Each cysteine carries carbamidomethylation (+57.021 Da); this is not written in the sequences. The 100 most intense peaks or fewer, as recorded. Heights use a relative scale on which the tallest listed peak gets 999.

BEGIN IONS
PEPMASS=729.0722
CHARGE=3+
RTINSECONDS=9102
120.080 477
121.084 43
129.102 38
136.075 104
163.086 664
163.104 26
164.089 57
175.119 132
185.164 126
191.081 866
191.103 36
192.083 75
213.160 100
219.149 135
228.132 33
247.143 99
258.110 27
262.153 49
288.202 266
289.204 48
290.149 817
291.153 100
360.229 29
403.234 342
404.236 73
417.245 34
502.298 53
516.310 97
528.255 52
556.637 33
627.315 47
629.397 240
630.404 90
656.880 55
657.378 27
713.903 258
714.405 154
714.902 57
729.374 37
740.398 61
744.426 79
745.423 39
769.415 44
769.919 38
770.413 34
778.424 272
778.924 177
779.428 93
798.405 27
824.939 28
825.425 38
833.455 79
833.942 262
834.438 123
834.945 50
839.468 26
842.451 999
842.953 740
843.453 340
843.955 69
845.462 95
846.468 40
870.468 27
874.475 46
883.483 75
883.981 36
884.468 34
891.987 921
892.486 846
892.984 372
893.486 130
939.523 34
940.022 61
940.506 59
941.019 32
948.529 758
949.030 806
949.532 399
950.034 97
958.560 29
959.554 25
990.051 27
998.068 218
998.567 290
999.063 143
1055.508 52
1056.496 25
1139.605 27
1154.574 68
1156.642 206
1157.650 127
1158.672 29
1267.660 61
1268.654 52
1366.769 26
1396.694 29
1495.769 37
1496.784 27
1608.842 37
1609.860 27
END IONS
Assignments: 175.119 y1 +R | 288.202 y2 +L | 417.245 y3 +E | 516.310 y4 +V | 629.397 y5 +I | 744.426 y6 +D | 845.462 y7 +T | 958.560 y8 +L | 1156.642 y10 +PT | 656.880 y11^2+ +R | 713.903 y12^2+ +N | 778.424 y13^2+ +E | 842.451 y14^2+ +Q | 891.987 y15^2+ +V | 948.529 y16^2+ +L | 998.068 y17^2+ +V | 191.081 b1 +[+43.0058]-F | 290.149 b2 +V | 403.234 b3 +L | 502.298 b4 +V | 769.415 y13-H2O^2+ | 833.455 y14-H2O^2+ | 833.942 y14-NH3^2+ | 883.483 y15-NH3^2+ | 939.523 y16-H2O^2+ | 940.022 y16-NH3^2+ | 940.506 b16-H2O^2+ | 163.086 a1 | 262.153 a2 | 185.164 internal VL-CO | 213.160 internal VL | 228.132 internal VQ | 258.110 internal QE | 528.255 internal QENR | 120.080 immonium F | 121.084 immonium F isotope | 164.089 a1 isotope | 192.083 b1 isotope | 289.204 y2 isotope | 291.153 b2 isotope | 404.236 b3 isotope | 630.404 y5 isotope | 657.378 y11^2+ isotope | 714.405 y12^2+ isotope | 714.902 y12^2+ 2nd isotope | 745.423 y6 isotope | 769.919 y13-H2O^2+ isotope | 778.924 y13^2+ isotope | 779.428 y13^2+ 2nd isotope | 834.438 y14-NH3^2+ isotope | 834.945 y14-NH3^2+ 2nd isotope | 842.953 y14^2+ isotope | 843.453 y14^2+ 2nd isotope | 843.955 y14^2+ 3rd isotope | 846.468 y7 isotope | 883.981 y15-NH3^2+ isotope | 892.486 y15^2+ isotope | 892.984 y15^2+ 2nd isotope | 893.486 y15^2+ 3rd isotope | 949.030 y16^2+ isotope | 949.532 y16^2+ 2nd isotope | 950.034 y16^2+ 3rd isotope | 998.567 y17^2+ isotope | 999.063 y17^2+ 2nd isotope | 1157.650 y10 isotope
Leading candidate: [+43.0058]-FVLVQENRPTLTDIVELR
Probability correct: 90%
Calculated monoisotopic mass: 2184.1903 Da; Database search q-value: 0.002; Taxon: Homo sapiens; Precursor neutral mass: 2184.195 Da

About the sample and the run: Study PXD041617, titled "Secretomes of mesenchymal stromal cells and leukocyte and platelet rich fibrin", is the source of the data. Sampled organism(s): Homo sapiens. Sample conditions: material: L-PRF conditioned medium; extract: conditioned medium, 3 kDa ultrafiltration. Digested with trypsin. The peptide ions were fragmented by HCD; the mass spectrometer was LTQ Orbitrap Elite.